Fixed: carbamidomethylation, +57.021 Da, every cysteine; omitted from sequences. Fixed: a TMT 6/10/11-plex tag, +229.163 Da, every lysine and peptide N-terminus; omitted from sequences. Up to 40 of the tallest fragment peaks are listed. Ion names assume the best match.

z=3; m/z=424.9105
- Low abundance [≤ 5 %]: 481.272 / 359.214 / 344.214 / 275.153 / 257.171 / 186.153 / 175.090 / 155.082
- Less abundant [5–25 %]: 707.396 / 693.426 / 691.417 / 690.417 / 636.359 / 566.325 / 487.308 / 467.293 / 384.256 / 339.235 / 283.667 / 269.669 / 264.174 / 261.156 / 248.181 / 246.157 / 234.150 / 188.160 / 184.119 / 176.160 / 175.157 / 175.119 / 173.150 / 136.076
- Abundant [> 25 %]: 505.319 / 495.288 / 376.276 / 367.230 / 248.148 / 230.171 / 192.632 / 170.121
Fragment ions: 376.28: y1+, 505.32: y2+, 636.36: y3+, 707.40: y4+, 367.23: b1+, 184.12: b1++, 495.29: b2+, 248.15: b2++, 566.33: b3+, 283.67: b3++, 487.31: y2-H2O+, 275.15: b3-NH3++, 339.24: a1+, 467.29: a2+, 230.17: whole tag
Top candidate: HQAAMEK, probability 99%
Modifications: only the fixed ones; Formula: C49[13C]8H95N13[15N]2O15S; Precursor mass error: +2.7 ppm; Explained intensity: 64%; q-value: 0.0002; Protein: Serine/threonine-protein kinase TAO1 (Taok1, Q5F2E8); Position in protein: 518-524; Precursor neutral mass: 1271.710 Da

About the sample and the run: Organism of origin: Mus musculus. Sample details: material: spinal cord, Triton X-100 insoluble fraction; extract: 0.5% Triton X-100 insoluble fraction. The enzyme used for digestion was trypsin. The experiment used Orbitrap Fusion Lumos as its mass spectrometer.